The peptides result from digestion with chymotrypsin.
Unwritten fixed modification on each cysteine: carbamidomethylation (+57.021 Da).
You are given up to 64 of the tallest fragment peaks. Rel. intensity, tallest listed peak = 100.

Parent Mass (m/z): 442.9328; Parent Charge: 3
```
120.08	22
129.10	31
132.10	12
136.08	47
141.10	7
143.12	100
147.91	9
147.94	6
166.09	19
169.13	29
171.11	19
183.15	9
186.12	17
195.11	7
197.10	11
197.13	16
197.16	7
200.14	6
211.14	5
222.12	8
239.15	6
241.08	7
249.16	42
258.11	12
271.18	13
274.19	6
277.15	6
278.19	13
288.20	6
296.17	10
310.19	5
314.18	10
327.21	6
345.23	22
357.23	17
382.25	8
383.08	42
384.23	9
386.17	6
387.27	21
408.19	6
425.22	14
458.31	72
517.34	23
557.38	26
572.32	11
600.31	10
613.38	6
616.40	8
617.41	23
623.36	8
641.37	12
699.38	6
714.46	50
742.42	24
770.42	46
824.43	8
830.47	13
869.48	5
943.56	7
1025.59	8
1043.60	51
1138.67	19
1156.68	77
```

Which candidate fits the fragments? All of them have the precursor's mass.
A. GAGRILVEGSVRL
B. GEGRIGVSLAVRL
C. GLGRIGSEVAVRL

C (GLGRIGSEVAVRL).

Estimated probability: 0.99
Fragment ions:
y1+	132.10
a2+	143.12
b2+	171.11
a3+	200.14
y2-NH3+	271.18
y2+	288.20
int. LGR	327.21
b4+	384.23
y3+	387.27
y4+	458.31
y5+	557.38
a7+	613.38
b7-H2O+	623.36
b7+	641.37
a8+	742.42
b8+	770.42
y8+	830.47
b9+	869.48
y9+	943.56
y11-H2O+	1138.67
y11+	1156.68